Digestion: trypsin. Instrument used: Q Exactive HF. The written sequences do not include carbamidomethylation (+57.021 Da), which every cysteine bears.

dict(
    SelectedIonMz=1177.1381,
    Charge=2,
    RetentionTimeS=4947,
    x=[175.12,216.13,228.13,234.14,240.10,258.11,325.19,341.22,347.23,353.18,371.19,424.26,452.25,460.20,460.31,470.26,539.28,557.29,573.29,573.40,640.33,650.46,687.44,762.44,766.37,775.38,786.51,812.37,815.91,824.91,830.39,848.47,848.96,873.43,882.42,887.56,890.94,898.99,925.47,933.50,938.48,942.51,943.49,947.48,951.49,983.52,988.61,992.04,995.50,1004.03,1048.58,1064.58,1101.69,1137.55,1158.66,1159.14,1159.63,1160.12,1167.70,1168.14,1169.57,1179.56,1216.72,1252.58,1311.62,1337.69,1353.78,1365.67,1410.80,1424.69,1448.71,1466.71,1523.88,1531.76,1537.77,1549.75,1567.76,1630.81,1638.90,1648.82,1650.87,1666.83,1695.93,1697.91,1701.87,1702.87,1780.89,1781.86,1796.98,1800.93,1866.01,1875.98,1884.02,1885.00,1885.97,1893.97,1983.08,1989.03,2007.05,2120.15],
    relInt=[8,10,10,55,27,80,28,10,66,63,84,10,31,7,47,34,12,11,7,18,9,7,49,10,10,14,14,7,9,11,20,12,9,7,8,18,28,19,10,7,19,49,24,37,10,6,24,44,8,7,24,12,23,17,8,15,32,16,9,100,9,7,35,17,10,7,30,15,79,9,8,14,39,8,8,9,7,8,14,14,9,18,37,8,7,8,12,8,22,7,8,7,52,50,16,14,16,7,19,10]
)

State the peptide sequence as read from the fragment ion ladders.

The precursor at m/z 1177.1381 with charge 2+ has a neutral mass of 2352.262 Da.

Reading from the C-terminal end, the y series starts at water plus a proton (19.018):
y2 234.14: +215.12 = maybe K + S; order not shown
y3 347.23: +113.09 = L/I
y4 460.31: +113.08 = L/I
y5 573.40: +113.09 = L/I
y6 687.44: +114.04 = N
y7 786.51: +99.07 = V
y8 887.56: +101.05 = T
y9 988.61: +101.05 = T
y10 1101.69: +113.08 = L/I
y11 1216.72: +115.03 = D
y12 1353.78: +137.06 = H
y13 1410.80: +57.02 = G
y14 1523.88: +113.08 = L/I
y15 1638.90: +115.02 = D
y16 1695.93: +57.03 = G
y17 1796.98: +101.05 = T
y18 1884.02: +87.04 = S
y19 1983.08: +99.06 = V
Final y -> MH+: 370.19 = residues not identified by this step

b ladder as read from the N-terminus, with a proton (1.007) as the base:
b2 258.11: +257.10 = maybe A + W, or C(+57.02) + P, or E + Q; order not shown
b3 371.19: +113.08 = L/I
b4 470.26: +99.07 = V
b5 557.29: +87.03 = S
b(n) 830.39: +273.10 = maybe C(+57.02) + L/I, or S + W; order not shown
b(n) 1137.55: +307.16 = residues not identified by this step
b(n) 1252.58: +115.03 = D
b(n) 1365.67: +113.09 = L/I
b(n) 1466.71: +101.04 = T
b(n) 1567.76: +101.05 = T
b(n) 1666.83: +99.07 = V
b(n) 1780.89: +114.06 = N
b(n) 1893.97: +113.08 = L/I
b(n) 2007.05: +113.08 = L/I
b(n) 2120.15: +113.10 = L/I
Delta mass, final b ion to full peptide (MH+ minus water): 215.11 = maybe K + S, or N + T, or Q + S; order not shown

So far the sequence reads <gap 257.10>LVSTGDLGHDLTTVNLLL<gap 215.12>, with masses in place of the unread parts. L stands for leucine or isoleucine, which have the same mass.

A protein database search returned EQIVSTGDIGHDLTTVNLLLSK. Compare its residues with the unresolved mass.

257.10: EQ, 257.101 by calculation
215.12: SK, 215.127 by calculation
The peptide's calculated mass is 2352.254 Da.

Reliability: 99%
What each peak is:
- 216.13: y2-18
- 228.13: NL internal
- 234.14: y2
- 240.10: b2-18
- 258.11: b2
- 341.22: QIV internal
- 347.23: y3
- 353.18: b3-18
- 371.19: b3
- 452.25: b4-18
- 460.31: y4
- 470.26: b4
- 539.28: b5-18
- 557.29: b5
- 573.40: y5
- 640.33: b6-18
- 687.44: y6
- 762.44: y14^2+
- 775.38: b15-18^2+
- 786.51: y7
- 812.37: b8-18
- 824.91: b16-18^2+
- 830.39: b8
- 848.47: y16^2+
- 882.42: b17-17^2+
- 887.56: y8
- 890.94: b17^2+
- 898.99: y17^2+
- 925.47: b9-18
- 933.50: y18-18^2+
- 938.48: b18-18^2+
- 942.51: y18^2+
- 947.48: b18^2+
- 983.52: y19-17^2+
- 988.61: y9
- 992.04: y19^2+
- 995.50: b19-17^2+
- 1004.03: b19^2+
- 1048.58: y20^2+
- 1101.69: y10
- 1137.55: b11
- 1168.14: parent-18^2+
- 1216.72: y11
- 1252.58: b12
- 1353.78: y12
- 1365.67: b13
- 1410.80: y13
- 1448.71: b14-18
- 1466.71: b14
- 1523.88: y14
- 1549.75: b15-18
- 1567.76: b15
- 1638.90: y15
- 1648.82: b16-18
- 1666.83: b16
- 1695.93: y16
- 1780.89: b17
- 1796.98: y17
- 1866.01: y18-18
- 1884.02: y18
- 1893.97: b18
- 1983.08: y19
- 1989.03: b19-18
- 2007.05: b19
- 2120.15: b20